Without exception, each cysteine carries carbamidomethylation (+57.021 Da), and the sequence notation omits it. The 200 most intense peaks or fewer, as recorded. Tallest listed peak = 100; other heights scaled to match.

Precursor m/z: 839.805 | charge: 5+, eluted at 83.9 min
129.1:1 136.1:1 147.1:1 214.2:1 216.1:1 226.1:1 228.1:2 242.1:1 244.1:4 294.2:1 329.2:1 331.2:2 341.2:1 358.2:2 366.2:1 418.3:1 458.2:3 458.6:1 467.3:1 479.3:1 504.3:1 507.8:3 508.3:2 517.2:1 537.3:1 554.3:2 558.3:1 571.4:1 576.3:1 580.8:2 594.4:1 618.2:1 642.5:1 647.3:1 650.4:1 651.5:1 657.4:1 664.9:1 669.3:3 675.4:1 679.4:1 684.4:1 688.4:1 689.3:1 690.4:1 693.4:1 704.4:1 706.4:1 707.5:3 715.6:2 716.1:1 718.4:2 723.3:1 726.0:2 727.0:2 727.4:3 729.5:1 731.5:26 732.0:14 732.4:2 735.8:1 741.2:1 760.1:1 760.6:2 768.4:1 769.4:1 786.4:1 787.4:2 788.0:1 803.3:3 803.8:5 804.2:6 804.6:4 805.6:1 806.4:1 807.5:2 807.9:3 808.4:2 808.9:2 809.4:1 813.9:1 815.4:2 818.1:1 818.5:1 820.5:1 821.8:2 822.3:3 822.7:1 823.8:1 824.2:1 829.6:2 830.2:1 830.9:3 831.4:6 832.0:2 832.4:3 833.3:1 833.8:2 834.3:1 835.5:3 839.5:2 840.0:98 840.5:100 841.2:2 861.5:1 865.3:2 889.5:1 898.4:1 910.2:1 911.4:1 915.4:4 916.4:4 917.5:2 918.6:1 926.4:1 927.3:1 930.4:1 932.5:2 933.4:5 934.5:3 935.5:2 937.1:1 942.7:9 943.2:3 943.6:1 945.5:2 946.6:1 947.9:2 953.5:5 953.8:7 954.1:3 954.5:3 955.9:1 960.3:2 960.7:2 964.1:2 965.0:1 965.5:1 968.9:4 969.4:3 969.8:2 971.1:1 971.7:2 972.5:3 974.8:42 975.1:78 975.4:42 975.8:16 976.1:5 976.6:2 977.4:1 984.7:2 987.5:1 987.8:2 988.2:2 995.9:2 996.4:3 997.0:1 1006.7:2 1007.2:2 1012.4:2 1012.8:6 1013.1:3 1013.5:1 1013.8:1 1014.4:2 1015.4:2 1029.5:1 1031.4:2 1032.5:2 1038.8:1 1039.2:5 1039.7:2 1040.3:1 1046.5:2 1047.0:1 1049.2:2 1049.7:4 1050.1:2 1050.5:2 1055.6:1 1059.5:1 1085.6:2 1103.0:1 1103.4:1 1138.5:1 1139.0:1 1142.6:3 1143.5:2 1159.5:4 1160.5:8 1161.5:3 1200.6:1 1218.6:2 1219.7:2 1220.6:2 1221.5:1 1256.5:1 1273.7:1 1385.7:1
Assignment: NENPVDYTVQIPPSTTYAITPM[Oxidation]KRPMEEDGEEKSPSK (prob. 0.70) or NENPVDYTVQIPPSTTYAITPMKRPM[Oxidation]EEDGEEKSPSK (prob. 0.25)
From protein: Interleukin enhancer-binding factor 3 (ILF3, Q12906)
Protein's organism: Homo sapiens
Assignments (first sequence): b2 (244.1); b3 (358.2); b5 (554.3); b6 (669.3); y13^2 (732.0); y7 (804.6); y7 13C (805.6); b8-H2O (915.4); b8 (933.4); b8 13C (934.5); y25^3 (942.7); y26^3 (975.1); b9-H2O (1014.4); y18^2 (1046.5); b10 (1160.5); b10 13C (1161.5)

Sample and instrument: Sample origin: Homo sapiens. Peptides were generated by digestion with trypsin. The mass spectrometer used was Orbitrap Fusion Lumos, with HCD as the fragmentation method. Fragment tolerance: 0.5 m/z.